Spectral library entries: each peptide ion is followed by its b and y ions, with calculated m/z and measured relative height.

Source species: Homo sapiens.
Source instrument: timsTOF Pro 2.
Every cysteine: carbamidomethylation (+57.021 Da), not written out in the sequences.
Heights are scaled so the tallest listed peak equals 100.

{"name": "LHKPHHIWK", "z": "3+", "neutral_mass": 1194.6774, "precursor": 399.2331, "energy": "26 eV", "mzs": [432.254, 333.192, 409.227, 613.357, 375.712, 446.276, 251.150, 583.335, 292.171, 473.275, 720.394, 750.416, 817.447, 541.804], "intensities": [100, 99, 81, 76, 74, 63, 62, 61, 61, 60, 49, 42, 33, 12], "annotation": ["b7++", "y2+", "y6++", "b5+", "b6++", "y3+", "b2+", "y4+", "y4++", "y7++", "y5+", "b6+", "y6+", "y8++"]}

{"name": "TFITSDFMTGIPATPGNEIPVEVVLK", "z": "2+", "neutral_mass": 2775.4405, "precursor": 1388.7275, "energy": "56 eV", "mzs": [783.497, 812.383, 1214.576, 1044.471, 896.582, 550.287, 1293.741, 260.197, 943.423, 587.376, 665.314, 1101.492, 1562.879, 458.334, 359.265, 1311.629, 1483.714, 1196.688, 1382.666], "intensities": [100, 97, 91, 76, 73, 72, 64, 60, 58, 56, 55, 45, 40, 29, 27, 27, 26, 24, 18], "annotation": ["y7+", "b7+", "b11+", "b9+", "y8+", "b5+", "y12+", "y2+", "b8+", "y5+", "b6+", "b10+", "y15+", "y4+", "y3+", "b12+", "b14+", "y11+", "b13+"]}

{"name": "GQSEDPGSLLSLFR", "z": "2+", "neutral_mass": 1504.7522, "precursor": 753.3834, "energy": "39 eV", "mzs": [989.578, 517.189, 1104.605, 748.472, 522.303, 1320.679, 835.504, 892.525, 273.119, 758.295, 671.263, 1233.647, 635.388, 435.271, 402.162, 1071.495, 871.379, 1331.648, 322.187, 1184.579, 984.463, 614.242], "intensities": [100, 23, 16, 16, 16, 15, 13, 12, 10, 9, 9, 8, 7, 6, 6, 5, 4, 4, 3, 3, 3, 2], "annotation": ["y9+", "b5+", "y10+", "y6+", "y4+", "y12+", "y7+", "y8+", "b3+", "b8+", "b7+", "y11+", "y5+", "y3+", "b4+", "b11+", "b9+", "b13+", "y2+", "b12+", "b10+", "b6+"]}

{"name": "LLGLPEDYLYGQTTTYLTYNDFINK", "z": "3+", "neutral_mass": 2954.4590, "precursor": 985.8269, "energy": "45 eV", "mzs": [1014.489, 261.156, 1014.551, 913.441, 284.197, 797.393, 623.376, 696.346, 494.334, 971.465, 1463.742, 397.281, 457.224, 1564.789, 374.240, 750.378, 521.308, 564.290, 1028.007, 1280.100, 1421.695, 636.335, 901.467, 1177.614, 1234.635, 1593.780, 738.403, 1336.642, 1290.636, 1391.684, 1362.694, 1127.573], "intensities": [100, 91, 80, 78, 69, 50, 49, 47, 43, 43, 39, 38, 37, 36, 34, 32, 30, 28, 28, 26, 25, 24, 23, 23, 23, 23, 22, 20, 20, 19, 19, 16], "annotation": ["y8+", "y2+", "b9+", "y7+", "b3+", "y13++", "b6+", "y11++", "b5+", "y16++", "b13+", "b4+", "y7++", "b14+", "y3+", "y6+", "y4+", "y9++", "y17++", "y21++", "y24++", "y5+", "b8+", "b10+", "b11+", "y13+", "b7+", "y22++", "y10+", "y11+", "b12+", "y9+"]}